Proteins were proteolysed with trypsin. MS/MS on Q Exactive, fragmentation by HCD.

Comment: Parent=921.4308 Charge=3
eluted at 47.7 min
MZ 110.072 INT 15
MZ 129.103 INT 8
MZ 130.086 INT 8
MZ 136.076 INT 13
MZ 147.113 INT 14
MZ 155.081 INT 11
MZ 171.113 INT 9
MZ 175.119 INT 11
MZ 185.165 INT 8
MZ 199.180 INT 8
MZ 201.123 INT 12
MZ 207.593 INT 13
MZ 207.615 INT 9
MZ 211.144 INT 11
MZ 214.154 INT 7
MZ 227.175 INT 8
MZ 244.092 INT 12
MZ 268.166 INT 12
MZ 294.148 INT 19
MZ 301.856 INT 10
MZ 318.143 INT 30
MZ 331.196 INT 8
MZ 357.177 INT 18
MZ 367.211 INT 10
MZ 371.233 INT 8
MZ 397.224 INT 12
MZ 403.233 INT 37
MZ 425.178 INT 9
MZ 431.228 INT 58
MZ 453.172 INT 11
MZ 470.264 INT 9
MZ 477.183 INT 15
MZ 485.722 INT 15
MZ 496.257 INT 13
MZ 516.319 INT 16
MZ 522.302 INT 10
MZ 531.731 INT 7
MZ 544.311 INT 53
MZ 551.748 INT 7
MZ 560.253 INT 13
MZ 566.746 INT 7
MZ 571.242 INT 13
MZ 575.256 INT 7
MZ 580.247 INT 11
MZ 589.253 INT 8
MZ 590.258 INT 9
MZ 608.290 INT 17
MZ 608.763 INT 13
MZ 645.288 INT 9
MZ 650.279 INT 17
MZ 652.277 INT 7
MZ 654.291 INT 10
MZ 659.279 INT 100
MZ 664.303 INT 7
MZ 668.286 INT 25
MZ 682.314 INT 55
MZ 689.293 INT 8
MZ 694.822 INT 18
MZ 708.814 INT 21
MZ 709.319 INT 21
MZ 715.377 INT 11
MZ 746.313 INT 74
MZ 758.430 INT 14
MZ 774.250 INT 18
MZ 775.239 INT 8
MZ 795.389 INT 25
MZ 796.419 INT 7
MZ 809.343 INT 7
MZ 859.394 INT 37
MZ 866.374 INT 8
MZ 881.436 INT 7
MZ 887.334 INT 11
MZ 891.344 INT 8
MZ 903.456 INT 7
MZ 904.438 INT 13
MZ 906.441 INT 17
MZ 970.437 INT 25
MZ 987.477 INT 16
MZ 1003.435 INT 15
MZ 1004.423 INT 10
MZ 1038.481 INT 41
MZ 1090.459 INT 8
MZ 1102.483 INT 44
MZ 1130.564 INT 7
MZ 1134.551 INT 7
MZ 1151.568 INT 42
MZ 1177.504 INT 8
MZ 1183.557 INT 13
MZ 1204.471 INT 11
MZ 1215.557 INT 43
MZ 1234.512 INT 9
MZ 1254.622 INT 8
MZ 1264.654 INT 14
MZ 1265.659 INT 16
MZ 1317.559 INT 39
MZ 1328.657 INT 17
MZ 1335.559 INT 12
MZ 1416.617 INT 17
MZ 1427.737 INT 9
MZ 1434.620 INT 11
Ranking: {"LPGYLGNC[+47.9847]HSSGTVILDQLGEEHM[+15.9949]K": "90%"}
PTMs: trioxidation on C8 and oxidation on M24; Elemental formula: C116H184N32O42S2; Calculated mass: 2761.2687 Da; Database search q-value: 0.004; Order not fixed by the main ion series: L1-P2, G6-N7, D17-Q18, E22-H23
Marked peaks:
- y1, 147.113
- y2, 294.148
- y4, 560.253
- y5, 689.293
- y6, 746.313
- y7, 859.394
- y9, 1102.483
- y9(2+), 551.748
- y10, 1215.557
- y10(2+), 608.290
- y11, 1328.657
- y12, 1427.737
- b2, 211.144
- b3, 268.166
- b4, 431.228
- b5, 544.311
- b7, 715.377
- b8, 866.374
- b9, 1003.435
- b10, 1090.459
- b11, 1177.504
- b11(2+), 589.253
- b12, 1234.512
- b13, 1335.559
- b13(2+), 668.286
- b14, 1434.620
- y1-H2O, 129.103
- y1-NH3, 130.086
- y3-CH4SO, 367.211
- y3-NH3(2+), 207.593
- y6-CH4SO, 682.314
- y8-NH3, 970.437
- y8-NH3(2+), 485.722
- y9-CH4SO, 1038.481
- y10-CH4SO, 1151.568
- y11-CH4SO, 1264.654
- b11-H2O(2+), 580.247
- b12-H2O(2+), 608.763
- b13-H2O, 1317.559
- b13-H2O(2+), 659.279
- b14-H2O, 1416.617
- b14-H2O(2+), 708.814
- b14-NH3(2+), 709.319
- a4, 403.233
- a5, 516.319
- internal-PG, 155.081
- internal-LG, 171.113
- internal-IL-CO, 199.180
- internal-TV, 201.123
- internal-IL, 227.175
- internal-DQ, 244.092
- internal-PGY, 318.143
- internal-LDQ, 357.177
- internal-GEEH, 453.172
- internal-ILDQ, 470.264
- immonium H, 110.072
- immonium Y, 136.076
- y11-CH4SO isotope, 1265.659